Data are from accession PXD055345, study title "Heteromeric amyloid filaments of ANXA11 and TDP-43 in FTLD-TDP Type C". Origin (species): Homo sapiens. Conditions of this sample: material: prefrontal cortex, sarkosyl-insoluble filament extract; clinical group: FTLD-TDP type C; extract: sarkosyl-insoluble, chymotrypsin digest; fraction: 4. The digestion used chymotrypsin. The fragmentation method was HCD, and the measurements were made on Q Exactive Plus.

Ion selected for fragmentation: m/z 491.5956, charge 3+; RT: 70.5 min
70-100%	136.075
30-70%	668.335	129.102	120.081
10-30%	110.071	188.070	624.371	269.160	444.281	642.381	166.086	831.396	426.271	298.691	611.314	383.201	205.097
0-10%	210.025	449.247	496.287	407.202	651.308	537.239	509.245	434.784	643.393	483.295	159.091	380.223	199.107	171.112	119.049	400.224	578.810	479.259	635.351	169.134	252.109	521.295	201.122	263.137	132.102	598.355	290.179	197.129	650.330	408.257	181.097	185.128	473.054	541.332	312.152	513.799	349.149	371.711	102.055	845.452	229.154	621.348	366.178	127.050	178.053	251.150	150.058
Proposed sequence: KLTTPTYGDLNHL
Match probability: 99%
Chemical formula: C66H105N17O21 | Error: -1.4 ppm | Explained intensity: 55% | Bond coverage: 9 of 12 | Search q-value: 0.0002 | Residues whose order the peaks leave open: K1-T4
Peak annotations: {"110.071": "immonium H", "132.102": "y1", "136.075": "immonium Y", "171.112": "internal-TP-CO", "181.097": "internal-TP-H2O", "199.107": "internal-TP", "251.150": "y2-H2O", "252.109": "internal-NH", "269.160": "y2", "366.178": "y3-NH3", "383.201": "y3", "407.202": "y7-H2O^2", "426.271": "b4-H2O", "444.281": "b4", "479.259": "y4-NH3", "496.287": "y4", "541.332": "b5", "611.314": "y5", "624.371": "b6-H2O", "642.381": "b6", "650.330": "y6-H2O", "651.308": "y6-NH3", "668.335": "y6", "831.396": "y7"}